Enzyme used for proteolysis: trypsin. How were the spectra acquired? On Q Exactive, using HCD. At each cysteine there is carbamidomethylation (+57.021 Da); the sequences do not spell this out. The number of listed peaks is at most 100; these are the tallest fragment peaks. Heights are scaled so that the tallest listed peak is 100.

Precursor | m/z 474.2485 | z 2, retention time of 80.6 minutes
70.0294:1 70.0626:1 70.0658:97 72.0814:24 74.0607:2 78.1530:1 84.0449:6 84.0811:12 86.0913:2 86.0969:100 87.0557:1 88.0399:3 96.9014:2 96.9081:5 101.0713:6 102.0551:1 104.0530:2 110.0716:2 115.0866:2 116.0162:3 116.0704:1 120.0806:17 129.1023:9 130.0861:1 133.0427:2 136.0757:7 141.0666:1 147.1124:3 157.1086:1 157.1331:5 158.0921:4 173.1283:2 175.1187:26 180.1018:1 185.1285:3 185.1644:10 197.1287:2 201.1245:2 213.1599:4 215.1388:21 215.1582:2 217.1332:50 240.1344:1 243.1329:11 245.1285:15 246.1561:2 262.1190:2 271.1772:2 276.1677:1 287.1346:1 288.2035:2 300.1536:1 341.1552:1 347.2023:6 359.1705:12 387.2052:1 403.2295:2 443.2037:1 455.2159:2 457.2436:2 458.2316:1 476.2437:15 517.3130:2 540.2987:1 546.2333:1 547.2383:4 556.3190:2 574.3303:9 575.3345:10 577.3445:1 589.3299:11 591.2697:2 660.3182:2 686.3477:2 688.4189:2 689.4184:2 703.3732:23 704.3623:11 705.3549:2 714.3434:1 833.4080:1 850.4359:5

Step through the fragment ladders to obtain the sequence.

The precursor at m/z 474.2485 with charge 2+ has a neutral mass of 946.482 Da.

Series: y; read from: C-terminus; start: water plus a proton (19.018):
y1 175.1187: +156.1009 = R
y2 246.1561: +71.0374 = A
y3 347.2023: +101.0462 = T
y4 476.2437: +129.0414 = E
y5 589.3299: +113.0862 = L/I
y6 703.3732: +114.0433 = N
y7 850.4359: +147.0627 = F
MH+ exceeds the last y ion by 97.05, corresponding to P

b ladder (N-terminus first), start = proton (1.007):
b2 245.1285: +244.1212 = a gap that fits F + P, or L/I + M (order open)
b3 359.1705: +114.0420 = N

Peptide: PFNIETAR | calculated mass: 946.487 Da. The mass differences alone cannot distinguish L from I.

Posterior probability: 90%
Ions assigned:
175.1187 → y1
246.1561 → y2
347.2023 → y3
476.2437 → y4
589.3299 → y5
703.3732 → y6
850.4359 → y7
245.1285 → b2
359.1705 → b3
157.1086 → y1-H2O
158.0921 → y1-NH3
458.2316 → y4-H2O
686.3477 → y6-NH3
833.4080 → y7-NH3
217.1332 → a2
215.1388 → int IE-CO
243.1329 → int IE
262.1190 → int FN
70.0658 → immonium P
74.0607 → immonium T
84.0449 → immonium E-H2O
86.0969 → immonium L/I
87.0557 → immonium N
102.0551 → immonium E
120.0806 → immonium F